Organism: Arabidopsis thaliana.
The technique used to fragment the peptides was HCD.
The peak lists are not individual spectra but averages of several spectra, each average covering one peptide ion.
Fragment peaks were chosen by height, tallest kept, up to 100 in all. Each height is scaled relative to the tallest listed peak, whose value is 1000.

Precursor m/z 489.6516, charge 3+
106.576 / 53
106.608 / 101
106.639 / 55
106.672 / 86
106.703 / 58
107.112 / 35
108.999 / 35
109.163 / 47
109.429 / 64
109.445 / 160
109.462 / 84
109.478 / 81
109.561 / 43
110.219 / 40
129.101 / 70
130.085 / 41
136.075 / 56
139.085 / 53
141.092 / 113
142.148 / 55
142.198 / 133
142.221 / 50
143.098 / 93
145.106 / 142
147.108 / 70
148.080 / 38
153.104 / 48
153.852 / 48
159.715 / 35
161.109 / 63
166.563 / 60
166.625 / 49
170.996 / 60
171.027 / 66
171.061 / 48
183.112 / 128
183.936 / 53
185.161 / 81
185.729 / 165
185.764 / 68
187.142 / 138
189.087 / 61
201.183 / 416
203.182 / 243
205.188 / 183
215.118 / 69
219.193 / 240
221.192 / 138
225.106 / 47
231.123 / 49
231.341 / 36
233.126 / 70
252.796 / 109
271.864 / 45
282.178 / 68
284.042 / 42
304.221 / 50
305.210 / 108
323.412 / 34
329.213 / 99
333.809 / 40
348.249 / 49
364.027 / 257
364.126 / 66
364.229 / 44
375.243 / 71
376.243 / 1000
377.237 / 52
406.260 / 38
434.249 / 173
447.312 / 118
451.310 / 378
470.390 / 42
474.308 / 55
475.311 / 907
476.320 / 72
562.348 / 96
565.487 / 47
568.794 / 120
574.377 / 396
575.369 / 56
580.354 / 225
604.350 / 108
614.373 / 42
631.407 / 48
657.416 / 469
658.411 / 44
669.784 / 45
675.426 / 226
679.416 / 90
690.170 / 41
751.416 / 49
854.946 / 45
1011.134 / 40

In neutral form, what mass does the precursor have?
1465.933 Da. Working: subtract the proton mass 1.00728 from the m/z, then multiply by 3.

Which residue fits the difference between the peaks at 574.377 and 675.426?
Difference 101.049, in line with threonine (T) (residue mass 101.048).

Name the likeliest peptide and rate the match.
- (itraq8)-AVVTLVEK(itraq8) - 0.99

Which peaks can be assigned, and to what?
376.243: b_1, 475.311: b_2, 657.416: b_4-18, 574.377: b_3, 451.310: y_1, 675.426: b_4, 580.354: y_2, 447.312: a_2, 305.210: tag ion, 562.348: y_2-18, 679.416: y_3, 476.320: b_2+i, 348.249: a_1, 658.411: b_4-18+i

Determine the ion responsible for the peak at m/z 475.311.
Peak at m/z 475.311, assigned b_2: the first 2 residues (AV), charge 1+.

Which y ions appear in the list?
y1, y2 and y3.

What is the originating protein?
Glutathione S-transferase F10 (GSTF10, P42761), residues 16 to 23.